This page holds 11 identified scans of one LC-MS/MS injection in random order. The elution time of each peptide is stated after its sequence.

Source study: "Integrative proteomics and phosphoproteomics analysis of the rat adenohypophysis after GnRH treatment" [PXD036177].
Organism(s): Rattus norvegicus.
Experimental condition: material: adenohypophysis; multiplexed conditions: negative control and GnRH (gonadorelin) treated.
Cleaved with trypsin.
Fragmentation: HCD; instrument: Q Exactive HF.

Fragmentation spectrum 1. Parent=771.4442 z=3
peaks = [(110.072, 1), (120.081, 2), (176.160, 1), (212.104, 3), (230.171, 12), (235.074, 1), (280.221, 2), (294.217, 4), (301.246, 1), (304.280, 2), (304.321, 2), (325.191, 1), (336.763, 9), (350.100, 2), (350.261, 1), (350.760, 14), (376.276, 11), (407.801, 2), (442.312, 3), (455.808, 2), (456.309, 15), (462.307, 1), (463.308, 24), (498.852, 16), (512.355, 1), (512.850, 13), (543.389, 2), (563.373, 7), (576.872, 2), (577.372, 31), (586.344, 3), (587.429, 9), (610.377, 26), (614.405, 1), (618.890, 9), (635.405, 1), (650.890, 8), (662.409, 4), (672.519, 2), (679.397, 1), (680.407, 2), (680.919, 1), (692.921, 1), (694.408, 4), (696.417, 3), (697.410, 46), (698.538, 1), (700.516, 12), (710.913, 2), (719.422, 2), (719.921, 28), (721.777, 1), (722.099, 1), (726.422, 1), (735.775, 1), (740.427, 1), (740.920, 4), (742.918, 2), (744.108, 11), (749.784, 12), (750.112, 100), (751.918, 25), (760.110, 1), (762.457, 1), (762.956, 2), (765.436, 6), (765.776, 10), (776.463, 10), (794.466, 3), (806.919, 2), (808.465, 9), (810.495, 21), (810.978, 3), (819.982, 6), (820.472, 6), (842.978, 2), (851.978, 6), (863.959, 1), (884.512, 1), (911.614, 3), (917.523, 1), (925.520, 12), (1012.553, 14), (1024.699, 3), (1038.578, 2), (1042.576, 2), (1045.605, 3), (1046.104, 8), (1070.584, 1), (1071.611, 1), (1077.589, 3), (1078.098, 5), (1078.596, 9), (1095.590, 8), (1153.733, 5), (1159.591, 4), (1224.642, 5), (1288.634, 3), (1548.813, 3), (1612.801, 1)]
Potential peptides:
1. [TMT6plex]-K[TMT6plex]IPNIEM[Oxidation]SDLSFSK[TMT6plex]: almost certain
Explained peaks:
120.081 imm(F)
212.104 internal-PN
230.171 tag ion
235.074 internal-M[Oxidation]S
294.217 b1++
350.100 internal-M[Oxidation]SD
350.760 b2++
376.276 y1
456.309 b4++
463.308 y2
512.850 b5++
577.372 b6++
587.429 b1
610.377 y3
650.890 b7++
672.519 a2
679.397 y4-H2O
694.408 b8++
697.410 y4
700.516 b2
742.918 b9-H2O++
750.112 p-CH4SO+++
751.918 b9++
765.436 p-H2O+++
765.776 p-NH3+++
808.465 b10++
810.495 y5
842.978 b11-H2O++
851.978 b11++
911.614 b4
925.520 y6
1012.553 y7
1024.699 b5
1095.590 y8-CH4SO
1153.733 b6
1159.591 y8
1288.634 y9
1548.813 y12-CH4SO
1612.801 y12
Retention time: 43.8 min

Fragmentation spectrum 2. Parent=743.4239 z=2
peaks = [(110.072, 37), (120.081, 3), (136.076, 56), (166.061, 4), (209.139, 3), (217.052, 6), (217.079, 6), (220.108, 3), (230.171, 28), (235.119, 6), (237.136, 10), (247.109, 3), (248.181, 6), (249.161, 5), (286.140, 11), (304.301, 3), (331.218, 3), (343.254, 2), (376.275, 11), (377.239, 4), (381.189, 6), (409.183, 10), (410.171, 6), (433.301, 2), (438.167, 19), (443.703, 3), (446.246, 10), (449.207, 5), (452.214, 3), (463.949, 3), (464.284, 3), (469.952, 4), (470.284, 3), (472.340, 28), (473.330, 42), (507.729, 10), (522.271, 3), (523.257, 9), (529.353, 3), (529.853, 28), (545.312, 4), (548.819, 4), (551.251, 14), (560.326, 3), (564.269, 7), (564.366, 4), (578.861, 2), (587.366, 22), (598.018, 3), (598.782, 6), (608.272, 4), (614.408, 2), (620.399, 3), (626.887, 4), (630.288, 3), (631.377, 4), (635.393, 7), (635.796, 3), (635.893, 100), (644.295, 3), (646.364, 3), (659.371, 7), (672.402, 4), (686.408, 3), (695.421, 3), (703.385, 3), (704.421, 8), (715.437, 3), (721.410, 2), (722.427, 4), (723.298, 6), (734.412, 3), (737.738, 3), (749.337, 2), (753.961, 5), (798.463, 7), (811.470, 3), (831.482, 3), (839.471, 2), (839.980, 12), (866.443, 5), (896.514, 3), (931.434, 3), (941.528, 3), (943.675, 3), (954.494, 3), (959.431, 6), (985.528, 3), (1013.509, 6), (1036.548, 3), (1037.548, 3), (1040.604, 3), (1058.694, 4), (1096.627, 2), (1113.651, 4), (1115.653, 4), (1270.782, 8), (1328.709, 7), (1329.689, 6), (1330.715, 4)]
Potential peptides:
1. [TMT6plex]-TDVTGYFPK[TMT6plex]: almost certain
Explained peaks:
120.081 imm(F)
136.076 imm(Y)
230.171 tag ion
331.218 b1
376.275 y1
446.246 b2
473.330 y2
545.312 b3
620.399 y3
646.364 b4
703.385 b5
734.412 p-H2O++
866.443 b6
941.528 y6
1013.509 b7
1040.604 y7
Retention time: 40.1 min

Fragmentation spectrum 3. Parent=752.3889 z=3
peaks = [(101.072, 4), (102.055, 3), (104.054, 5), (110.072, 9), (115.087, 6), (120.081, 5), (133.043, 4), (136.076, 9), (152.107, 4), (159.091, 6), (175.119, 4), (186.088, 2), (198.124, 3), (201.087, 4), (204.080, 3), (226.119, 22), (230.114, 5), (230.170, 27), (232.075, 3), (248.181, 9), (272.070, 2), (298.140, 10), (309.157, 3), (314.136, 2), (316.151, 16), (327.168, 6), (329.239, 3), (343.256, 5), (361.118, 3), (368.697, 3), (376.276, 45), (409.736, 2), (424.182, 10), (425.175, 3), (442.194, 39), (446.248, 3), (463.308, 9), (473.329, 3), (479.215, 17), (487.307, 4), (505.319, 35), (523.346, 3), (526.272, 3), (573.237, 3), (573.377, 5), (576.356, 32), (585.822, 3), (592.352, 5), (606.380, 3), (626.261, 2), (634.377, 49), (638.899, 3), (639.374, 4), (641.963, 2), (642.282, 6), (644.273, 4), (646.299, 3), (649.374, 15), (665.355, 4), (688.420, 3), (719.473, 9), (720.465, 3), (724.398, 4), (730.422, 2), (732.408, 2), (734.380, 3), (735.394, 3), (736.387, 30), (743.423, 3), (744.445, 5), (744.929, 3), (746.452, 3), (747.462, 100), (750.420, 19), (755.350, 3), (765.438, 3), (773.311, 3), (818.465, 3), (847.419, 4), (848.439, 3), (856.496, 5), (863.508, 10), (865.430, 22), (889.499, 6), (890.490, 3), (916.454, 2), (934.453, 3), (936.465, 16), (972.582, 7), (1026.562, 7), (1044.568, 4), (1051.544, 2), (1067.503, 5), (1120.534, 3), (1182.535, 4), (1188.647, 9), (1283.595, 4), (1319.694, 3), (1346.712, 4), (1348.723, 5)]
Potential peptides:
1. [TMT6plex]-LYQIPQTDMAEC[Carbamidomethyl]AEK[TMT6plex]: almost certain
Explained peaks:
101.072 imm(Q)
102.055 imm(E)
104.054 imm(M)
133.043 imm(C(cam))
136.076 imm(Y)
198.124 internal-PQ-CO
201.087 internal-AE
204.080 internal-C[Carbamidomethyl]A-CO
226.119 internal-PQ
230.114 internal-QT
230.170 tag ion
232.075 internal-C[Carbamidomethyl]A
309.157 internal-PQT-H2O
327.168 internal-PQT
343.256 b1
361.118 internal-AEC[Carbamidomethyl]
368.697 y4++
376.276 y1
442.194 internal-PQTD
487.307 y2-H2O
505.319 y2
573.237 internal-PQTDM
576.356 y3
606.380 a3
634.377 b3
644.273 internal-PQTDMA
736.387 y4
747.462 b4
847.419 y5-H2O
865.430 y5
936.465 y6
972.582 b6
1067.503 y7
1182.535 y8
1188.647 b8
1319.694 b9
Retention time: 43.5 min

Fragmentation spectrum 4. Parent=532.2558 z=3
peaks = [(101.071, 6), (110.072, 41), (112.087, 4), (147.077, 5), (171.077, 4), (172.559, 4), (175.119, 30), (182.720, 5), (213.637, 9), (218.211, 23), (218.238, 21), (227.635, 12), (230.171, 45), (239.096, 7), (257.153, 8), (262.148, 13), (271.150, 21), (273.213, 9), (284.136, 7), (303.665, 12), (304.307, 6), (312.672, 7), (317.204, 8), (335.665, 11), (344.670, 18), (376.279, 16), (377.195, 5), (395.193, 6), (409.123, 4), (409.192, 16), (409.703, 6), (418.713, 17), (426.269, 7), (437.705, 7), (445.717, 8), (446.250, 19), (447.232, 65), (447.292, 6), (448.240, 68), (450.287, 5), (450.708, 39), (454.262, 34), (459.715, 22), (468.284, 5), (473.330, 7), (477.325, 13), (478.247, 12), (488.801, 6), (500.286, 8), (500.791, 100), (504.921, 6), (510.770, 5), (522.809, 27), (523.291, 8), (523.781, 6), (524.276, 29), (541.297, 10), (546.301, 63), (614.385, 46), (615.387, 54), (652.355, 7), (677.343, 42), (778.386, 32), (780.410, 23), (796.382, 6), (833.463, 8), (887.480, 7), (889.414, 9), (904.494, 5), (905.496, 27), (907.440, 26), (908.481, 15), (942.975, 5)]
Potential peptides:
1. [TMT6plex]-SHSM[Oxidation]ETMVGSQR: almost certain
Explained peaks:
101.071 imm(Q)
110.072 imm(H)
112.087 imm(R-NH3)
175.119 y1
227.635 b2++
230.171 tag ion
262.148 b3-H2O++
271.150 b3++
317.204 b1
335.665 b4-H2O++
344.670 b4++
409.192 b5++
426.269 a2
447.232 y4
450.708 b6-H2O++
454.262 b2
459.715 b6++
523.291 b3-H2O
541.297 b3
546.301 y5
677.343 y6
778.386 y7
889.414 y8-H2O
907.440 y8
Retention time: 9.1 min

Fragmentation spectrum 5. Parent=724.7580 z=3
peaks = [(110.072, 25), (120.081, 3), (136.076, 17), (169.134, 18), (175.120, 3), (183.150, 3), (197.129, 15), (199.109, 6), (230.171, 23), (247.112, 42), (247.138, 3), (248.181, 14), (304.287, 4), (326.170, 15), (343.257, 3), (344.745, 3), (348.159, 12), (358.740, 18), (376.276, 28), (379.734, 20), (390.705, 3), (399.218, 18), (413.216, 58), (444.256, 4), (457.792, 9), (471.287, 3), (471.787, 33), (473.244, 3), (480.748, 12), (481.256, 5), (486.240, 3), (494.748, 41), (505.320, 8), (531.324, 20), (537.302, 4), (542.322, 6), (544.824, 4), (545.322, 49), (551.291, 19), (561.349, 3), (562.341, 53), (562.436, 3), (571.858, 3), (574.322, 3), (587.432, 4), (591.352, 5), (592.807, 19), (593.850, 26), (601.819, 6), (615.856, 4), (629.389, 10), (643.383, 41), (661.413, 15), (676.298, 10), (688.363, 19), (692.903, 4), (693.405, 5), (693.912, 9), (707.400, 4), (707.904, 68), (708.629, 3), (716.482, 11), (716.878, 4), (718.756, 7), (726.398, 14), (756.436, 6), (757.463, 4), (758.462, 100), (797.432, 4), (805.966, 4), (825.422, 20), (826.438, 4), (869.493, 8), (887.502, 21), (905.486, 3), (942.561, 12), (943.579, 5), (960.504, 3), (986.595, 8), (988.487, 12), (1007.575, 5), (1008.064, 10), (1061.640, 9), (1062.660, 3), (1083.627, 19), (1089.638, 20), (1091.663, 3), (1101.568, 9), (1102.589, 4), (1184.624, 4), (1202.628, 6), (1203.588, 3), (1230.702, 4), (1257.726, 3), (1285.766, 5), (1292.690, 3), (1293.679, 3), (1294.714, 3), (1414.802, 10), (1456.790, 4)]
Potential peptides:
1. [TMT6plex]-K[TMT6plex]EPEFPVEPVGEK[TMT6plex]: almost certain
Explained peaks:
120.081 imm(F)
169.134 internal-PV-CO
197.129 internal-PV
230.171 tag ion
326.170 internal-PVE
358.740 b2++
376.276 y1
379.734 y5++
444.256 y6++
471.787 b4++
473.244 internal-EFPV
505.320 y2
542.322 y8++
545.322 b5++
562.341 y3
587.432 b1
593.850 b6++
615.856 y9++
643.383 b7++
661.413 y4
707.904 b8++
718.756 p-H2O+++
756.436 b9++
758.462 y5
805.966 b10++
869.493 y6-H2O
887.502 y6
942.561 b4
1061.640 a5
1083.627 y8
1089.638 b5
1230.702 y9
1285.766 b7
1414.802 b8
1456.790 y11
Retention time: 37.6 min

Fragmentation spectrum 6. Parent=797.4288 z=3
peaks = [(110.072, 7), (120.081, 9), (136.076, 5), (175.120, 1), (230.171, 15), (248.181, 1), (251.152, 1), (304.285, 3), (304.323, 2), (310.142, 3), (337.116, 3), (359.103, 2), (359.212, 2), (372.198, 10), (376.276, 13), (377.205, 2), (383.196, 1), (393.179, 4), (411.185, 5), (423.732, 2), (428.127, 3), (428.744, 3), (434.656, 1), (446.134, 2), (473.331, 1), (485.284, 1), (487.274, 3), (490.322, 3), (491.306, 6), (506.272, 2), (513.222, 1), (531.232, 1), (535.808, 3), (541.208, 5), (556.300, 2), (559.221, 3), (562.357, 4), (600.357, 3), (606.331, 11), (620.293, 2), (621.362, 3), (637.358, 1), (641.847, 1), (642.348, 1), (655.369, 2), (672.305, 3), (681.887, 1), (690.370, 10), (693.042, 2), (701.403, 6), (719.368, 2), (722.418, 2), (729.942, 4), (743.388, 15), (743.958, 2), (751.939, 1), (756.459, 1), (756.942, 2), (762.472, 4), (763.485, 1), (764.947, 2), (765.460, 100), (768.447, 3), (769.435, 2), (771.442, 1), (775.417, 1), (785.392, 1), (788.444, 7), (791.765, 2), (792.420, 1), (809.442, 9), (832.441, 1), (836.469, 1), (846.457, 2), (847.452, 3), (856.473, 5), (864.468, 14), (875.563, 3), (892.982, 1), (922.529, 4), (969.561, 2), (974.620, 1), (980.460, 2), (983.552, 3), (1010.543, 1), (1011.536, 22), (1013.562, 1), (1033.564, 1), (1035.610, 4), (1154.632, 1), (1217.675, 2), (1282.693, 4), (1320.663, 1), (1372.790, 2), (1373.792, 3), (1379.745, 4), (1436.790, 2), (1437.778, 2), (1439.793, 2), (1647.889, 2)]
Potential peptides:
1. [TMT6plex]-EQLTYFPPDTLLHDDK[TMT6plex]: almost certain
Explained peaks:
110.072 imm(H)
120.081 imm(F)
136.076 imm(Y)
230.171 tag ion
310.142 internal-PPD
359.212 b1
372.198 y4++
376.276 y1
411.185 internal-PPDT
428.744 y5++
485.284 y6++
487.274 b2
491.306 y2
535.808 y7++
600.357 b3
606.331 y3
637.358 internal-PPDTLL
641.847 y9++
642.348 y9++ 13C
690.370 y10++
701.403 b4
743.388 y4
791.765 p-NH3+++
836.469 a5
846.457 b5-H2O
847.452 b5-NH3
856.473 y5
864.468 b5
892.982 b13++
969.561 y6
1011.536 b6
1282.693 y9
1320.663 b9
1379.745 y10
1647.889 b12
Probably co-isolated: [TMT6plex]-M[Oxidation]NEVISLWK[TMT6plex], 2+, precursor 797.46. Ions: y2 562.357, b3 620.293, y4 762.472, b5 832.441, y5 875.563, y6 974.620
Retention time: 46.8 min

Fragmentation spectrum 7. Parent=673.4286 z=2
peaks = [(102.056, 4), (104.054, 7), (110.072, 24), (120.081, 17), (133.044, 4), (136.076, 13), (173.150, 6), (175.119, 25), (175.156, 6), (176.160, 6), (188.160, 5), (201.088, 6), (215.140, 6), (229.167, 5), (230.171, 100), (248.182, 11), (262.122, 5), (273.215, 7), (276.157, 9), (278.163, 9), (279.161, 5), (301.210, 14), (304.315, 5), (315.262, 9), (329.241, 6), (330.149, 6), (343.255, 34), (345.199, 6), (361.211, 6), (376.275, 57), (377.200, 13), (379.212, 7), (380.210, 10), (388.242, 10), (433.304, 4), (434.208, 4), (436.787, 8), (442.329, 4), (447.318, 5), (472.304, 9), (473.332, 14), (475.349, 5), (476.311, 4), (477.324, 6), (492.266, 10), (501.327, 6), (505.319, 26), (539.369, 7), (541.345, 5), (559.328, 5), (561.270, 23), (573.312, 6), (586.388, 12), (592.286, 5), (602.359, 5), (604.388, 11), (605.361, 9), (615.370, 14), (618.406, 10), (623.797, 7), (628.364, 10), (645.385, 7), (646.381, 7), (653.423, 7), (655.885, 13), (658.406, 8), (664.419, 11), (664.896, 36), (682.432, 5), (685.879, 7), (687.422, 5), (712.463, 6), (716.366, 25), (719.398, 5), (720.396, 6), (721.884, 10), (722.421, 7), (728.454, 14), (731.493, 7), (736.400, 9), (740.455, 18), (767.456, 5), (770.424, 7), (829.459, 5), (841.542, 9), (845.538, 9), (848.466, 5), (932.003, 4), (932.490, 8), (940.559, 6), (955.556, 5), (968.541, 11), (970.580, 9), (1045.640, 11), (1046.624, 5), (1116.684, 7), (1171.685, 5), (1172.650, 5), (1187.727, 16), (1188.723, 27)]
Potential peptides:
1. [TMT6plex]-ASLNLIEK[TMT6plex]: almost certain
Explained peaks:
102.056 imm(E)
230.171 tag ion
273.215 a1
301.210 b1
376.275 y1
388.242 b2
473.332 a3
501.327 b3
505.319 y2
615.370 b4
618.406 y3
664.419 p-H2O++
728.454 b5
731.493 y4
841.542 b6
845.538 y5
970.580 b7
Retention time: 41.2 min

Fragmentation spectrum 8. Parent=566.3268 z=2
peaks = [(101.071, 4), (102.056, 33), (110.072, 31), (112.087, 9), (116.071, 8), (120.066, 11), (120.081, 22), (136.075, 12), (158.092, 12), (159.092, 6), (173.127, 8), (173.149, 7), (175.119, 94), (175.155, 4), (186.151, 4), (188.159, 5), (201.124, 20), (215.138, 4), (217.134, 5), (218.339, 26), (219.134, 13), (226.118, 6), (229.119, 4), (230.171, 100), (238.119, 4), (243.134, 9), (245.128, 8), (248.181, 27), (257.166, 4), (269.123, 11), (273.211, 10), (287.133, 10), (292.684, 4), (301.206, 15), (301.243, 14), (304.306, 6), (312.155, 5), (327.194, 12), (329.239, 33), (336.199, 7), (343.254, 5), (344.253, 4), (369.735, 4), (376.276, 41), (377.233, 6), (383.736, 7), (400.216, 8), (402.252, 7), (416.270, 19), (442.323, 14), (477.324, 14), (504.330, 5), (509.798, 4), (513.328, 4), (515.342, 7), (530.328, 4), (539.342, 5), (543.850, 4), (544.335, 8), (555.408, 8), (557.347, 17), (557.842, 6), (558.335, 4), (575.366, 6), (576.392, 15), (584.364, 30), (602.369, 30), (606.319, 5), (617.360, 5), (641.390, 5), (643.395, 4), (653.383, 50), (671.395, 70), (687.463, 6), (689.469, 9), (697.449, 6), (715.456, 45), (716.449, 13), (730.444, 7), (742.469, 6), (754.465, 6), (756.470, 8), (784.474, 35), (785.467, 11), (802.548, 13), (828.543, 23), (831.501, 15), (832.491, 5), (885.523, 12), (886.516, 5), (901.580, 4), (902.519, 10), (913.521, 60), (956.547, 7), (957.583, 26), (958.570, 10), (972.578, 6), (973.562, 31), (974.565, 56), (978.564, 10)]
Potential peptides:
1. [TMT6plex]-VSPASLEVT: almost certain
Explained peaks:
102.056 y1-H2O
120.066 y1
201.124 y2-H2O
219.134 y2
230.171 tag ion
301.243 a1
329.239 b1
416.270 b2
513.328 b3
584.364 b4
643.395 a5
653.383 b5-H2O
671.395 b5
784.474 b6
885.523 a7
913.521 b7
Retention time: 39.6 min

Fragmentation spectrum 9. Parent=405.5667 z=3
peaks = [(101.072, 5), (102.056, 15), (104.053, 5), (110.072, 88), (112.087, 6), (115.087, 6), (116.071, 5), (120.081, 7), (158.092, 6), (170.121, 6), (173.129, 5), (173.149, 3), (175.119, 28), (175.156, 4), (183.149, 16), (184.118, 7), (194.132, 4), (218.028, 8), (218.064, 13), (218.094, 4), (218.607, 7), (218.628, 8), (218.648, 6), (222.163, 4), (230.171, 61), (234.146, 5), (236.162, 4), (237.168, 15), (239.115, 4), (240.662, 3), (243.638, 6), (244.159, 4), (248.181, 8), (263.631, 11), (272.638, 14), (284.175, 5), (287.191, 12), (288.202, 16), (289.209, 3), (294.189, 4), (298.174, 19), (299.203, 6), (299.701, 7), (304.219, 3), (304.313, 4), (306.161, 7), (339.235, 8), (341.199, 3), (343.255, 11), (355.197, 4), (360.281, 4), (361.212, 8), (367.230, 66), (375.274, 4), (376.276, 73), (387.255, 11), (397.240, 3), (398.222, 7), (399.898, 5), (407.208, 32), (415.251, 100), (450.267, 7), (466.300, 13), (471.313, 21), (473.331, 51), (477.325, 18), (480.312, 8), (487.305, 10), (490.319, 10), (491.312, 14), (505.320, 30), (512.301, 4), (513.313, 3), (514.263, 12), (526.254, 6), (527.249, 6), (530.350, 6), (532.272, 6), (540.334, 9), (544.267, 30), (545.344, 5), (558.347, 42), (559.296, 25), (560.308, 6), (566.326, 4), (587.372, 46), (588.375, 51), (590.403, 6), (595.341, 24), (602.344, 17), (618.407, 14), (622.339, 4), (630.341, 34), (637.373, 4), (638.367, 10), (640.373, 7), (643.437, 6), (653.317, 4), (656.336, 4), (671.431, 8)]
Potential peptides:
1. [TMT6plex]-LQSIHTMR: almost certain
Explained peaks:
101.072 imm(Q)
104.053 imm(M)
110.072 imm(H)
112.087 imm(R-NH3)
158.092 y1-NH3
175.119 y1
230.171 tag ion
263.631 y4-H2O++
272.638 y4++
306.161 y2
343.255 b1
407.208 y3
471.313 b2
526.254 y4-H2O
530.350 a3
540.334 b3-H2O
544.267 y4
558.347 b3
643.437 a4
671.431 b4
Retention time: 22.2 min

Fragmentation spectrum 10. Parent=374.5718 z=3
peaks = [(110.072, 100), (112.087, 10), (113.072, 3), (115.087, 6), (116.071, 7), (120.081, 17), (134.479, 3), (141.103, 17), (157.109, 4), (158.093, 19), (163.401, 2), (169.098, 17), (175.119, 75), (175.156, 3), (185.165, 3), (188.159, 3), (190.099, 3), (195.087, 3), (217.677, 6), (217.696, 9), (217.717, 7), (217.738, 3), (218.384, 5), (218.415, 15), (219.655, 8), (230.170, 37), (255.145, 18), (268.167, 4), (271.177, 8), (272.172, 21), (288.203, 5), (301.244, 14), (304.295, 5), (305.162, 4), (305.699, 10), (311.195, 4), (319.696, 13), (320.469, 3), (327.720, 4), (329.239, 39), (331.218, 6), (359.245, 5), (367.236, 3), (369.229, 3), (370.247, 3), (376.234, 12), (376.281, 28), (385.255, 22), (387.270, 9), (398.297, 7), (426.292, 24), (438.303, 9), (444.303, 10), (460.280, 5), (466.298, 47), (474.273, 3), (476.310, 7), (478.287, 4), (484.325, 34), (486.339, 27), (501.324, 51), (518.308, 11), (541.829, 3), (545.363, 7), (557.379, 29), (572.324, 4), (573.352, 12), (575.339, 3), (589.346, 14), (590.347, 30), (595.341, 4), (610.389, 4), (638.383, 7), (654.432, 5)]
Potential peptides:
1. [TMT6plex]-TLGHVIPR: almost certain
Explained peaks:
110.072 imm(H)
112.087 imm(R-NH3)
157.109 y1-H2O
158.093 y1-NH3
175.119 y1
195.087 internal-GH
230.170 tag ion
255.145 y2-NH3
272.172 y2
311.195 y5++
319.696 b4++
331.218 b1
369.229 b5++
385.255 y3
426.292 b2-H2O
444.303 b2
484.325 y4
501.324 b3
610.389 a4
638.383 b4
Probably co-isolated: [TMT6plex]-VHPAVVIR, 3+, precursor 373.91. Ions: y2 288.203, y3 387.270, b2 466.298, y4 486.339, y5 557.379, y6 654.432
Retention time: 22.8 min

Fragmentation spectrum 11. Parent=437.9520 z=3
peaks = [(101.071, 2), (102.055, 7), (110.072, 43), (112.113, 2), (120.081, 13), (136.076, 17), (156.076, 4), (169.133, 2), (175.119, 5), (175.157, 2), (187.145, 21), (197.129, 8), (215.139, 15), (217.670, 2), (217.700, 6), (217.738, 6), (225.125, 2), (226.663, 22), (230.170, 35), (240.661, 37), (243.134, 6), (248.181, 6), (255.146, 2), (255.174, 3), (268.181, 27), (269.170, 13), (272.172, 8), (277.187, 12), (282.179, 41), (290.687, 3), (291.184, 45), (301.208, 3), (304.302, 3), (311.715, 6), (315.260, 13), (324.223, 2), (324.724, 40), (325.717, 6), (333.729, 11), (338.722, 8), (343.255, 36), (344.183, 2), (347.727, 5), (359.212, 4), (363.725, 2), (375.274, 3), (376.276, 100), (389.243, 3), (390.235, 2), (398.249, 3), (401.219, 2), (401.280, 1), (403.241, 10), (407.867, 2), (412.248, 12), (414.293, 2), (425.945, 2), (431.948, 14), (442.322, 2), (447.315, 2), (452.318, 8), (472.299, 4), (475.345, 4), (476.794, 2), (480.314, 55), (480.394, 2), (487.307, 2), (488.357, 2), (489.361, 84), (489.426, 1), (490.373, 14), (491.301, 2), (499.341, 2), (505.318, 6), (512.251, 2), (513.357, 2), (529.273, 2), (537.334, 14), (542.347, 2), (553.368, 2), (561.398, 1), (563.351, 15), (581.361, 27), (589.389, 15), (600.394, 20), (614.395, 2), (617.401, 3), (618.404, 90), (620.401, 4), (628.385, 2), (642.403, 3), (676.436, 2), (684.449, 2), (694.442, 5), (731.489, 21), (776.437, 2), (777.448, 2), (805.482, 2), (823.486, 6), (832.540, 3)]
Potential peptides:
1. [TMT6plex]-IHTLELK[TMT6plex]: almost certain
Explained peaks:
102.055 imm(E)
110.072 imm(H)
187.145 internal-TL-CO
197.129 internal-TL-H2O
215.139 internal-TL
225.125 internal-LE-H2O
230.170 tag ion
240.661 b2++
243.134 internal-LE
282.179 b3-H2O++
291.184 b3++
315.260 a1
338.722 b4-H2O++
343.255 b1
344.183 internal-TLE
347.727 b4++
376.276 y1
403.241 b5-H2O++
412.248 b5++
431.948 p-H2O+++
452.318 a2
480.314 b2
489.361 y2
553.368 a3
563.351 b3-H2O
581.361 b3
600.394 y3-H2O
618.404 y3
676.436 b4-H2O
694.442 b4
731.489 y4
805.482 b5-H2O
823.486 b5
832.540 y5
Retention time: 31.8 min